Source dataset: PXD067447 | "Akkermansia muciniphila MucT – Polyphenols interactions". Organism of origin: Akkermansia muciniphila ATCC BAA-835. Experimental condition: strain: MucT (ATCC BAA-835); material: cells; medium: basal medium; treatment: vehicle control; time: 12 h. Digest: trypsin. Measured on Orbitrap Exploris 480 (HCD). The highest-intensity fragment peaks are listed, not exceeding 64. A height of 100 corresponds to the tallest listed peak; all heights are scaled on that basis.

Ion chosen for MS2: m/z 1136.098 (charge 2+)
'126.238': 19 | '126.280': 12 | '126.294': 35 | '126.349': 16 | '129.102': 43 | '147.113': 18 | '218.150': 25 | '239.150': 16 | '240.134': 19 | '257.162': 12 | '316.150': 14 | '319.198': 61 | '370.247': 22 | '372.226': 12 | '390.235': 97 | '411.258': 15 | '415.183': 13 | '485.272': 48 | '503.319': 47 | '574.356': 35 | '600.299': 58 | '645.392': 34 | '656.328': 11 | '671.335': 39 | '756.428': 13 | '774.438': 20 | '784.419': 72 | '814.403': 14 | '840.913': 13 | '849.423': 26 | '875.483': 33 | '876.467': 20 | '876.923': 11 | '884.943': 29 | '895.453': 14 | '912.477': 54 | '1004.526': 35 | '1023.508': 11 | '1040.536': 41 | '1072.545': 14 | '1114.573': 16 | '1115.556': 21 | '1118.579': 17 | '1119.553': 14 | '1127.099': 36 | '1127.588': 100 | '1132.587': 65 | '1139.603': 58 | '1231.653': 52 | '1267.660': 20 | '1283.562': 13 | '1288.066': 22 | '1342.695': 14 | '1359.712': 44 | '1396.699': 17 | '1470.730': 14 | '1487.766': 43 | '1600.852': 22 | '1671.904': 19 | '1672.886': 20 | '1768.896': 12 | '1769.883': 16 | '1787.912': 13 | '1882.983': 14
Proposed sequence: KQLDDALQQVQETEAAIATAK
Estimated confidence: 0.99
PTMs: none; Elemental formula: C96H163N27O36; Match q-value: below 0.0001; From protein: Efflux transporter, RND family, MFP subunit (Amuc_2041, B2UP80); Position in protein: 143-163; Taxon: Akkermansia muciniphila; Neutral mass: 2270.181 Da; Order not shown by the fragments: K1-Q2
Assignments:
'126.238': 19 [?] | '126.280': 12 [?] | '126.294': 35 [?] | '126.349': 16 [?] | '129.102': 43 [y1-18] | '147.113': 18 [y1] | '218.150': 25 [y2] | '239.150': 16 [b2-18] | '240.134': 19 [b2-17] | '257.162': 12 [b2] | '316.150': 14 [?] | '319.198': 61 [y3] | '370.247': 22 [b3] | '372.226': 12 [y4-18] | '390.235': 97 [y4] | '411.258': 15 [?] | '415.183': 13 [int(LDDA)] | '485.272': 48 [b4] | '503.319': 47 [y5] | '574.356': 35 [y6] | '600.299': 58 [b5] | '645.392': 34 [y7] | '656.328': 11 [?] | '671.335': 39 [b6] | '756.428': 13 [y8-18] | '774.438': 20 [y8] | '784.419': 72 [b7] | '814.403': 14 [?] | '840.913': 13 [b15-17(2+)] | '849.423': 26 [b15(2+)] | '875.483': 33 [y9] | '876.467': 20 [?] | '876.923': 11 [?] | '884.943': 29 [b16(2+)] | '895.453': 14 [b8-17] | '912.477': 54 [b8] | '1004.526': 35 [y10] | '1023.508': 11 [b9-17] | '1040.536': 41 [b9] | '1072.545': 14 [?] | '1114.573': 16 [y11-18] | '1115.556': 21 [y11-17] | '1118.579': 17 [?] | '1119.553': 14 [?] | '1127.099': 36 [precursor-18(2+)] | '1127.588': 100 [precursor-17(2+)] | '1132.587': 65 [y11] | '1139.603': 58 [b10] | '1231.653': 52 [y12] | '1267.660': 20 [b11] | '1283.562': 13 [?] | '1288.066': 22 [?] | '1342.695': 14 [y13-17] | '1359.712': 44 [y13] | '1396.699': 17 [b12] | '1470.730': 14 [y14-17] | '1487.766': 43 [y14] | '1600.852': 22 [y15] | '1671.904': 19 [y16] | '1672.886': 20 [?] | '1768.896': 12 [?] | '1769.883': 16 [y17-17] | '1787.912': 13 [?] | '1882.983': 14 [?]